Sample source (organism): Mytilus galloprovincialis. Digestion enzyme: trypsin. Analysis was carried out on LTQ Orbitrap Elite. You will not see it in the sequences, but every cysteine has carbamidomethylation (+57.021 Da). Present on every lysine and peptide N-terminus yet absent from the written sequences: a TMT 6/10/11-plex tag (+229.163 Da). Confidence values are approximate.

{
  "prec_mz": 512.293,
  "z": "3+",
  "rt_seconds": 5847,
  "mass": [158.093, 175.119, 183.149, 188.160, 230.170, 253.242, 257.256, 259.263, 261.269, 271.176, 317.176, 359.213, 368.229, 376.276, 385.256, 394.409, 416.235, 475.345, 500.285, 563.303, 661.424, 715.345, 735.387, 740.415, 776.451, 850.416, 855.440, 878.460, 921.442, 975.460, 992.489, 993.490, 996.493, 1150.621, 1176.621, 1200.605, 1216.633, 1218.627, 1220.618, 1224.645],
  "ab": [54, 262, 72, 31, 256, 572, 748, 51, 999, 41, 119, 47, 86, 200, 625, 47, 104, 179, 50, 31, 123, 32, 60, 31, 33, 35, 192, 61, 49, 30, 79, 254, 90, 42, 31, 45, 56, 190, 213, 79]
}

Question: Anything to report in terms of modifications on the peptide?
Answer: No, none to report.

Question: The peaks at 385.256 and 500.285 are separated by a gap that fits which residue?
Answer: Delta = 115.029; match: aspartate (D) (residue mass 115.027).

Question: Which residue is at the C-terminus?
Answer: R, that is, arginine.

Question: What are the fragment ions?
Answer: 175.119: y1, 385.256: y3, 500.285: y4, 416.235: b2, 563.303: b3, 1150.621: b6, 158.093: y1-NH3, 271.176: y2-NH3, 368.229: y3-NH3, 735.387: int. DFKD, 230.170: cleaved tag

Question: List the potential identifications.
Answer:
1. ADFKDDPLR (confidence 99%)